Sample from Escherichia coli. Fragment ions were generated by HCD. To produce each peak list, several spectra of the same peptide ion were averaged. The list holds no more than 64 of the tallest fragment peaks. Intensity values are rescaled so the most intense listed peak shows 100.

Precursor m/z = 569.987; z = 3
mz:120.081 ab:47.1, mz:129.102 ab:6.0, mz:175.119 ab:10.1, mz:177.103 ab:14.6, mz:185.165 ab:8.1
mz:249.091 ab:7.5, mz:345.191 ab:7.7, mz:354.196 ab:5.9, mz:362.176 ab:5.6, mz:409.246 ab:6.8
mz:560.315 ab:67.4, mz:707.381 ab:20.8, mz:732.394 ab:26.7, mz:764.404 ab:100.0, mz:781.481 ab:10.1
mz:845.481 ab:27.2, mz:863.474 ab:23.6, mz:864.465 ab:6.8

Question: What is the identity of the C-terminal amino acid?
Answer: Residue: arginine (R).

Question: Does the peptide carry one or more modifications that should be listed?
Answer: Yes, this peptide has oxidation on M1.

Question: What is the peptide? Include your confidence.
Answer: M[+15.9949]TLKELLVGFGTQVR
ID confidence: very strong

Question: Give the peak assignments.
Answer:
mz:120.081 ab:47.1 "Imm-F", mz:129.102 ab:6.0 "n/a", mz:175.119 ab:10.1 "y1", mz:177.103 ab:14.6 "n/a", mz:185.165 ab:8.1 "n/a"
mz:249.091 ab:7.5 "b2", mz:345.191 ab:7.7 "y6-H2O^2+", mz:354.196 ab:5.9 "y6^2+", mz:362.176 ab:5.6 "b3", mz:409.246 ab:6.8 "n/a"
mz:560.315 ab:67.4 "y5", mz:707.381 ab:20.8 "y6", mz:732.394 ab:26.7 "b6", mz:764.404 ab:100.0 "y7", mz:781.481 ab:10.1 "b7-CH4SO"
mz:845.481 ab:27.2 "b7", mz:863.474 ab:23.6 "y8", mz:864.465 ab:6.8 "y8 13C"

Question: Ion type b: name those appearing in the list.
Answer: b2, b3, b6 and b7.

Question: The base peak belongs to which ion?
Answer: The peak at m/z 764.404 is assigned to y7, which represents the last 7 residues (GFGTQVR), charge 1+.